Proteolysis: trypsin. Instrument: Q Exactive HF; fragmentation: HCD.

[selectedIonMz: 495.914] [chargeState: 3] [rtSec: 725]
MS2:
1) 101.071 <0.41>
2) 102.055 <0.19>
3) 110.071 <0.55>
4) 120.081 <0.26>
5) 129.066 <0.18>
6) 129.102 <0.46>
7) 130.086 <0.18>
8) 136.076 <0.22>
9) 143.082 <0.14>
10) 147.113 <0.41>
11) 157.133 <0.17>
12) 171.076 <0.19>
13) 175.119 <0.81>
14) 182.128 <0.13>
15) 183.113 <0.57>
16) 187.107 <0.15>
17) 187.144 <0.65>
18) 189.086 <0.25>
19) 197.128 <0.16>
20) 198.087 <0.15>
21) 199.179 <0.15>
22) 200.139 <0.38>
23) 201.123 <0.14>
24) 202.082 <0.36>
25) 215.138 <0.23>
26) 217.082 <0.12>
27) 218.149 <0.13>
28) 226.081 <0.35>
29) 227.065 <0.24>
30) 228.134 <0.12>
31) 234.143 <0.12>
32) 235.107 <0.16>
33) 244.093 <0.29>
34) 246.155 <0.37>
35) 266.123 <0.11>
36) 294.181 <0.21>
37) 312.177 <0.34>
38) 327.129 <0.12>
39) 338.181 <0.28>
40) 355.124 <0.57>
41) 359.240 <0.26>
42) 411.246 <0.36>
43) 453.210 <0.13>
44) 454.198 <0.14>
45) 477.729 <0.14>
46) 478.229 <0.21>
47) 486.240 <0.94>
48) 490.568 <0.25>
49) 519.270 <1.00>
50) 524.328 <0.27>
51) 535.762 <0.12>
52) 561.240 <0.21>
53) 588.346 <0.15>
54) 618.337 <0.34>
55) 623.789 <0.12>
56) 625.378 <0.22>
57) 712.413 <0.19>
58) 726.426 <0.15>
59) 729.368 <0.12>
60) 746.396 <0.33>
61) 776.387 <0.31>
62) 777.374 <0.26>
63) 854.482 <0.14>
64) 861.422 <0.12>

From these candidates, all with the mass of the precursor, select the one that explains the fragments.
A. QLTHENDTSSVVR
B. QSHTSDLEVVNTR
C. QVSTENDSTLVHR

Selected: C, QVSTENDSTLVHR.

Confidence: 99%
Peaks accounted for:
175.12  y1+
110.07  Imm-H
101.07  a1+
200.14  a2+
411.25  y3+
312.18  y2+
524.33  y4+
625.38  y5+
102.06  Imm-E
712.41  y6+
228.13  b2+
535.76  y9++